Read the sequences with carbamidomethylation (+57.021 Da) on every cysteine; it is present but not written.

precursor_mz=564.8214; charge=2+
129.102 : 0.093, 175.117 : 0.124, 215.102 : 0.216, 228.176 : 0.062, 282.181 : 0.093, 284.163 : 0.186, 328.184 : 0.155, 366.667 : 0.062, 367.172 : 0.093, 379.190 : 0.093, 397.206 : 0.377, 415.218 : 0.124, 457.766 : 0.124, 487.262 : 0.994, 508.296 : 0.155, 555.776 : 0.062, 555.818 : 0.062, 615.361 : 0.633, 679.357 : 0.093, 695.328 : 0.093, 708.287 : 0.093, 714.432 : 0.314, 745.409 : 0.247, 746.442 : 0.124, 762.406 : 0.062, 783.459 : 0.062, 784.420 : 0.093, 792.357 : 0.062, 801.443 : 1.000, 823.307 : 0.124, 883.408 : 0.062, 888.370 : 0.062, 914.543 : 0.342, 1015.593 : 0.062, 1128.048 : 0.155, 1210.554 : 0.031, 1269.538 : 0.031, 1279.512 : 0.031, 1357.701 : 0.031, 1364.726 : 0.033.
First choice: [Acetyl]-ATLSVKPSQR
Assignment confidence: 0.99
Formula: C48H85N15O16
Mass error: -1.4 ppm
Backbone bonds with an ion: 7 of 9
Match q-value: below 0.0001
Protein: Tektin (TEKT2, F1SV60)
Species: Sus scrofa
Measured neutral mass: 1127.628 Da
Explained peaks: y1 = 175.117, b2 = 215.102, b3 = 328.184, b4-H2O = 397.206, b4 = 415.218, y8 2+ = 457.766, y4 = 487.262, y9 2+ = 508.296, parent-H2O 2+ = 555.818, y5 = 615.361, y6 = 714.432, y7-H2O = 783.459, y7-NH3 = 784.420, y7 = 801.443, y8 = 914.543, y9 = 1015.593

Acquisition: This sample is of Sus scrofa domesticus origin. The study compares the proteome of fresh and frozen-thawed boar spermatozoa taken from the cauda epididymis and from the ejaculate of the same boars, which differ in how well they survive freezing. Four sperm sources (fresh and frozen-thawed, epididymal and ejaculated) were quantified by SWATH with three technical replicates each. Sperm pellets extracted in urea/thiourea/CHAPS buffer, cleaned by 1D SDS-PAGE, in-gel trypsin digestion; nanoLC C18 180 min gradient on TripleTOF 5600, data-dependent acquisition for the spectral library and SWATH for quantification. Sample conditions: material: spermatozoa. The protein sample was treated with trypsin for digestion. Spectra were acquired on TripleTOF 5600.